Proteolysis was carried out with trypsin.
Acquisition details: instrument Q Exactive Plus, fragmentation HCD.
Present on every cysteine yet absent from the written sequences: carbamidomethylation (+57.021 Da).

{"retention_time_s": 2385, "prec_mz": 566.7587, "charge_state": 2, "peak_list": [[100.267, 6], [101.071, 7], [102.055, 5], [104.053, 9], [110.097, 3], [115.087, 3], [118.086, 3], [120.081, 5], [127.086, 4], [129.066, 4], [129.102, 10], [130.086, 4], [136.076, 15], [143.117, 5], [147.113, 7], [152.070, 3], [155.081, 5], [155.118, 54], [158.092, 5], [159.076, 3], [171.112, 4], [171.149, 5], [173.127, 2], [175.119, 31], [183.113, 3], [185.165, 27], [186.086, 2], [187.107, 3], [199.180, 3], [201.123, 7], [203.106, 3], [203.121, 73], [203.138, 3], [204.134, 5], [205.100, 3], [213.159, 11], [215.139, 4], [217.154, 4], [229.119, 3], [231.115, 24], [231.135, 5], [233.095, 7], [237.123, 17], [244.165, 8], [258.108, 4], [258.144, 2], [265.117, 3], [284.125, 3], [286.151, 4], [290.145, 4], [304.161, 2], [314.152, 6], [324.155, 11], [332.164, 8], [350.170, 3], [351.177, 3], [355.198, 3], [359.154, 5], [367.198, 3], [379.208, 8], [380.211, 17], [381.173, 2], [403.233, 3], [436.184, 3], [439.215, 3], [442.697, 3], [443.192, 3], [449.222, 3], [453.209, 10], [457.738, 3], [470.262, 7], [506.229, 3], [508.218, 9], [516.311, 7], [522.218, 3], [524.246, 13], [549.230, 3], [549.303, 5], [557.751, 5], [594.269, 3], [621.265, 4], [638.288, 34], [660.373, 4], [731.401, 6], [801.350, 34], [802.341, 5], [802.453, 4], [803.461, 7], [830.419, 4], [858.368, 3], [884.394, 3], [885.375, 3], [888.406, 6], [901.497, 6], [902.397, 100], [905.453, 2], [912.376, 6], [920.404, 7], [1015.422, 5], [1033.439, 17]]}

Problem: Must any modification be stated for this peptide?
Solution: Negative.

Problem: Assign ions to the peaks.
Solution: 104.053: imm M; 136.076: imm Y; 158.092: y1-NH3; 175.119: y1; 186.086: internal NA; 203.121: a2; 205.100: internal MT-CO; 231.115: b2; 233.095: internal MT; 237.123: internal TY-CO; 265.117: internal TY; 290.145: y2; 314.152: b3-H2O; 332.164: b3; 436.184: y3-NH3; 442.697: y7-H2O++; 443.192: y7-NH3++; 453.209: y3; 506.229: y4-H2O; 508.218: y8-H2O++; 524.246: y4; 557.751: p-H2O++; 621.265: y5-NH3; 638.288: y5; 801.350: y6; 884.394: y7-H2O; 885.375: y7-NH3; 902.397: y7; 1015.422: y8-H2O; 1033.439: y8

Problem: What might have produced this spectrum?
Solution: VMTYNAYDR
Reliability: very strong, 99%